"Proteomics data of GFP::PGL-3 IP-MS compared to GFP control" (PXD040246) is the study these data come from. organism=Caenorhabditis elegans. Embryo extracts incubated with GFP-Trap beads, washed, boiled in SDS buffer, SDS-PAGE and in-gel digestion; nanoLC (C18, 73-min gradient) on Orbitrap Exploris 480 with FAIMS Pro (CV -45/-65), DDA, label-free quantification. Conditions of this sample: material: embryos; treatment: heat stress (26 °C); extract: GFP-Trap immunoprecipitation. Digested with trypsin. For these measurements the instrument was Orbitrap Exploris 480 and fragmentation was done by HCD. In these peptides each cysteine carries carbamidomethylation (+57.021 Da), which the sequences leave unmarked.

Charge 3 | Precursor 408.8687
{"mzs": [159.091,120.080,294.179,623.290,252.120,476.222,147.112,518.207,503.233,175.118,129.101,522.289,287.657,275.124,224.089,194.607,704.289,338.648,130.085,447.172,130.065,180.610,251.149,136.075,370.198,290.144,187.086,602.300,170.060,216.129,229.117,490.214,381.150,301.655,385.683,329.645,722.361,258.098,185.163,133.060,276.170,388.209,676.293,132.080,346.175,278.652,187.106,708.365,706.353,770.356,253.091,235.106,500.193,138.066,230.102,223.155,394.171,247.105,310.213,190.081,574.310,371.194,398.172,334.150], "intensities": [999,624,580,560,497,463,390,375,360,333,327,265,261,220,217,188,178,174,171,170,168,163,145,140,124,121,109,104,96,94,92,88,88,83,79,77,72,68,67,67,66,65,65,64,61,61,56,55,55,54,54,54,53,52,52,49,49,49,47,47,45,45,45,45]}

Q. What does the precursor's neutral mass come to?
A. 1223.584 Da, which is the difference m/z − 1.00728 multiplied by 3.

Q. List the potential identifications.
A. HLHDVFWDR [confident]

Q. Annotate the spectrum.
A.
- 120.08: imm(F)
- 159.09: imm(W)
- 175.12: y1
- 194.61: b3^2
- 223.16: a2
- 230.10: y3-NH3^2
- 251.15: b2
- 252.12: b4^2
- 253.09: HD internal
- 290.14: y2
- 301.66: b5^2
- 334.15: FW internal
- 370.20: b3-H2O
- 388.21: b3
- 476.22: y3
- 503.23: b4
- 574.31: a5
- 602.30: b5
- 623.29: y4
- 722.36: y5

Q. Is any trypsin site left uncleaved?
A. Count: 0.

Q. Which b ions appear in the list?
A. b2, b3, b4 and b5.